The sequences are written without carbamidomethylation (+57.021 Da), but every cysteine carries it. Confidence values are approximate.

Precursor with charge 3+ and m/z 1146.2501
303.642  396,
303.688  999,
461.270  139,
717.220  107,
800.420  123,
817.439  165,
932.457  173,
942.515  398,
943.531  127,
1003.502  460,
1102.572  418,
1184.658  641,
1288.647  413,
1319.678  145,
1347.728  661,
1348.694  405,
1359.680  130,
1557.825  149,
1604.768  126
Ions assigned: 461.270 = y5, 817.439 = y9, 932.457 = y10 +D, 1003.502 = y11 +A, 1102.572 = y12 +V, 1288.647 = y13 +W, 1359.680 = y14 +A, 1604.768 = y17 +GGM, 942.515 = b8, 1184.658 = b10 +IE, 1347.728 = b11 +Y, 1557.825 = b13 +PI, 800.420 = y9-17
Sequence: TRITELLDIEYPIFQGGMAWVADGDLAGAVSK
ID confidence: 90%
Mods: none
Explained intensity: 65%
Precursor neutral mass: 3435.728 Da
Residues the ladder does not order: T1-D8, I9-E10, P12-I13, F14-Q15, G16-M18, G24-A27, G28-K32

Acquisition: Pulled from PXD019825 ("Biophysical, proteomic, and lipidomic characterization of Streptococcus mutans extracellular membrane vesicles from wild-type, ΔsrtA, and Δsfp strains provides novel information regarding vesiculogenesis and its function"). Derived from Streptococcus mutans serotype C. Recorded for this sample: material: cytoplasmic membrane; medium: Terleckyj defined medium; genotype: wild type. The digestion used trypsin. Analysis was carried out on Q Exactive HF.